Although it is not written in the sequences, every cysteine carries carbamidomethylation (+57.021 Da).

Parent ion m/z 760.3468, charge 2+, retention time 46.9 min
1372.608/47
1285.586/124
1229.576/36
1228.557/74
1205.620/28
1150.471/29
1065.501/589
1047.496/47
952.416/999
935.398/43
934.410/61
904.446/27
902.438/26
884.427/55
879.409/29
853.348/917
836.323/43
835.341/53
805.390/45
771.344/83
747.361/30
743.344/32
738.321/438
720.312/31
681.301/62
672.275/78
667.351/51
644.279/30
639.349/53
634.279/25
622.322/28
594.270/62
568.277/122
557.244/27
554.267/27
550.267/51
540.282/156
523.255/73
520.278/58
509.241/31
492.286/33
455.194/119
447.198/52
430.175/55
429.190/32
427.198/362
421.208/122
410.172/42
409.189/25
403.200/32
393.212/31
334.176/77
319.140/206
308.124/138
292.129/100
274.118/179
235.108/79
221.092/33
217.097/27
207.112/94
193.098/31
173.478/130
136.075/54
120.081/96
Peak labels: {"120.081": "F immonium", "136.075": "Y immonium", "193.098": "internal GY-CO", "207.112": "a2", "217.097": "b2-H2O", "221.092": "internal GY", "235.108": "b2", "274.118": "b3-H2O", "292.129": "b3", "308.124": "internal SGY", "319.140": "y2", "334.176": "internal GYL", "421.208": "internal SGYL", "427.198": "a4", "429.190": "y3-H2O", "430.175": "y3-NH3", "447.198": "y3", "455.194": "b4", "540.282": "a5", "550.267": "b5-H2O", "568.277": "b5", "594.270": "y4", "639.349": "a6", "667.351": "b6", "681.301": "y5", "720.312": "y6-H2O", "738.321": "y6", "835.341": "y7-H2O", "836.323": "y7-NH3", "853.348": "y7", "934.410": "y8-H2O", "935.398": "y8-NH3", "952.416": "y8", "1047.496": "y9-H2O", "1065.501": "y9", "1228.557": "y10", "1285.586": "y11", "1372.608": "y12"}
Interpretation: FSGYLVDGSFQHY
How sure: firm
Calculated monoisotopic mass: 1518.6779 Da | Matched intensity: 84% | Backbone bonds with an ion: 11 of 12 | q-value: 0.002 | Observed mass: 1518.679 Da | Stretches of unproven order: H12-Y13

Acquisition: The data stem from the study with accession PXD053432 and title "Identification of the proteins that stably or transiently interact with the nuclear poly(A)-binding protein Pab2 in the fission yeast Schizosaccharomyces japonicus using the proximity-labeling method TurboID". Taxon: Schizosaccharomyces japonicus. Recorded for this sample: material: vegetative cells; genotype: parental strain (untagged); treatment: no bait (parental control); extract: streptavidin enrichment of biotinylated proteins. Proteins were digested with trypsin. Recorded with HCD fragmentation (instrument: Orbitrap Fusion).